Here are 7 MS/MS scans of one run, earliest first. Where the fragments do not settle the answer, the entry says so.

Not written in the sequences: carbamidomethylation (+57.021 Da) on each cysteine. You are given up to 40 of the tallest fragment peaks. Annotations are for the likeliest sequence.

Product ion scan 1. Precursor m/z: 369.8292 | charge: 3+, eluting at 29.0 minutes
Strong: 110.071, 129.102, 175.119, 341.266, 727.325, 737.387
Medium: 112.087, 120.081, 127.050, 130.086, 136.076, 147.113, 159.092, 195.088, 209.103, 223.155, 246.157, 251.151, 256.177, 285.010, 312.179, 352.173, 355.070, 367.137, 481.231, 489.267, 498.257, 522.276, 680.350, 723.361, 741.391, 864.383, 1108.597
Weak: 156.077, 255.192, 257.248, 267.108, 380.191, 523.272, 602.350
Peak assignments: 110.071 = H immonium, 112.087 = R-NH3 immonium, 159.092 = W immonium, 175.119 = y1, 312.179 = y2, 367.137 = int(HGGD), 481.231 = y3-NH3, 498.257 = y3, 727.325 = y6, 864.383 = y7
Plausible peptides:
1) GDAHGGDWHR - 99%
Molecular formula: C46H62N18O15 | Intensity explained: 36% | Peptide ends: one end was not made by the enzyme

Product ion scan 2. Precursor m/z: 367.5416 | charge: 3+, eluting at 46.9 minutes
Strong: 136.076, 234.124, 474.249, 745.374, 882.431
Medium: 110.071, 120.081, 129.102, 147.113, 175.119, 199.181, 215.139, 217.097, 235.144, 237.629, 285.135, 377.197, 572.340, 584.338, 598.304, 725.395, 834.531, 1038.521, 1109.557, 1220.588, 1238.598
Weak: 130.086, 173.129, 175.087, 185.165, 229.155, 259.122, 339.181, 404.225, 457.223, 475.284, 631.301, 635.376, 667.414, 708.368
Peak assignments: 110.071 = H immonium, 129.102 = y1-H2O, 130.086 = y1-NH3, 136.076 = Y immonium, 147.113 = y1, 235.144 = a2, 708.368 = y6-NH3, 725.395 = y6
Plausible peptides:
1) YVIQELHAK - 55%

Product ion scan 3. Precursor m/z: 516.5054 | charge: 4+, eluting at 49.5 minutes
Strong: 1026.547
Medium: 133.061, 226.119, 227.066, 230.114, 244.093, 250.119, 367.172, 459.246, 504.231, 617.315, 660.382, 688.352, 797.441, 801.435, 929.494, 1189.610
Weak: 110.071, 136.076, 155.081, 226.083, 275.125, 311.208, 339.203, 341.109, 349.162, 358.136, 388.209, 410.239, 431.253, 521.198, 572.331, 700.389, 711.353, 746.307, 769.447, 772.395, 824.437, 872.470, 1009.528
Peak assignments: 110.071 = H immonium, 711.353 = y6, 824.437 = y7
Plausible peptides:
1) ACHTPIQEGMIIHTNSPR with an M+1 precursor - 60%

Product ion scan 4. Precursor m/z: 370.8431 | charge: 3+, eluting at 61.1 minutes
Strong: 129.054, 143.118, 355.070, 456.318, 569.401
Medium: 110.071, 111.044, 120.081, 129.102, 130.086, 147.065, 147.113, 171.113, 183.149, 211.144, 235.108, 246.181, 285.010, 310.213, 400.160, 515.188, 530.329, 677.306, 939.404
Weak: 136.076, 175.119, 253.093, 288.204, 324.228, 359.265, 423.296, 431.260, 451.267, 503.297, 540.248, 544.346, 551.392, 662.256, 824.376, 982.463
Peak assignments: 110.071 = H immonium, 120.081 = F immonium, 129.102 = y1-H2O, 130.086 = y1-NH3, 143.118 = a2, 147.113 = y1, 171.113 = b2, 400.160 = int(DFH), 515.188 = int(DFHD), 540.248 = y4, 677.306 = y5, 824.376 = y6, 939.404 = y7
Plausible peptides:
1) GLDFHDFMK with an M+1 precursor - 99%
Molecular formula: C51H72N12O14S | Intensity explained: 33%

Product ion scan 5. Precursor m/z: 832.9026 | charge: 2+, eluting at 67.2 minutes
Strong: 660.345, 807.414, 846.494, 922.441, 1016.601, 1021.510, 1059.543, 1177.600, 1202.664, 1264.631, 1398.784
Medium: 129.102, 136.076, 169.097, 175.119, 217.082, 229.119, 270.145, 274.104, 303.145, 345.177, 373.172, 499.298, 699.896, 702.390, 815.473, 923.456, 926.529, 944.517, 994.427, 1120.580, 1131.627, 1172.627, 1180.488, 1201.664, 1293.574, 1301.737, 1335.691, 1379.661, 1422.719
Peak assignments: 175.119 = y1, 373.172 = int(IDSG), 660.345 = y5, 807.414 = y6, 922.441 = y7, 1021.510 = y8, 1120.580 = y9, 1177.600 = y10, 1264.631 = y11, 1379.661 = y12
Plausible peptides:
1) GDIDSGVVDFPTWTR - 99%
Molecular formula: C74H109N19O25 | Intensity explained: 39% | Peptide ends: one end was not made by the enzyme

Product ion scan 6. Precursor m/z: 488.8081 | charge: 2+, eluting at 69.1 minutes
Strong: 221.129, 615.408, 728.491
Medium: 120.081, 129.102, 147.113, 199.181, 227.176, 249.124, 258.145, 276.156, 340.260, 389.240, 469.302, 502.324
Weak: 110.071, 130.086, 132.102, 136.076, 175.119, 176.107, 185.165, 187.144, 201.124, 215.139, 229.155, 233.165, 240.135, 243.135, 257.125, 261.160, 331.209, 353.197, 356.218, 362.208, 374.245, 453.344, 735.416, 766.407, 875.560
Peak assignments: 120.081 = F immonium, 129.102 = y1-H2O, 130.086 = y1-NH3, 147.113 = y1, 199.181 = int(IL-CO), 215.139 = int(LE-CO), 221.129 = a2, 227.176 = int(IL), 233.165 = int(FI-CO), 243.135 = int(LE), 249.124 = b2, 258.145 = y2-H2O, 261.160 = int(FI), 276.156 = y2, 340.260 = int(ILL), 356.218 = int(LLE), 362.208 = b3, 374.245 = int(FIL), 389.240 = y3, 453.344 = int(ILLL), 469.302 = int(LLLE), 502.324 = y4, 615.408 = y5, 728.491 = y6, 875.560 = y7
Plausible peptides:
1) TFILLLEK - 99%
Molecular formula: C48H81N9O12 | Intensity explained: 90% | Peptide ends: one end was not made by the enzyme

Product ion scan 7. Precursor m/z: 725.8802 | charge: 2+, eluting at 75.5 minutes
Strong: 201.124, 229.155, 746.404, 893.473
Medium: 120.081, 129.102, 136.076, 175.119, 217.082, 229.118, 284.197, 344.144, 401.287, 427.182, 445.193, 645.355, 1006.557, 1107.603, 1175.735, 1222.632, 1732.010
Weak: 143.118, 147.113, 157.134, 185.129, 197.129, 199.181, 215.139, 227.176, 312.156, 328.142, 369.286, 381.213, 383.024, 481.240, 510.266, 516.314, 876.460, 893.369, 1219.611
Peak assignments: 120.081 = F immonium, 175.119 = y1, 197.129 = int(TL-H2O), 199.181 = int(LL-CO), 201.124 = a2, 215.139 = int(TL), 217.082 = int(DT), 227.176 = int(LL), 229.118 = b2, 344.144 = b3, 401.287 = y3, 427.182 = b4-H2O, 445.193 = b4, 516.314 = y4, 645.355 = y5, 746.404 = y6, 893.473 = y7, 1006.557 = y8, 1107.603 = y9, 1222.632 = y10
Plausible peptides:
1) DLDTLFTEDLLR - 90%
Molecular formula: C64H103N15O23 | Intensity explained: 69% | Peptide ends: one end was not made by the enzyme

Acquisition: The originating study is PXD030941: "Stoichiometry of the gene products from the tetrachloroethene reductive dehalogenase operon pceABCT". The digesting enzyme was trypsin. The measurements were made on Orbitrap Exploris 480.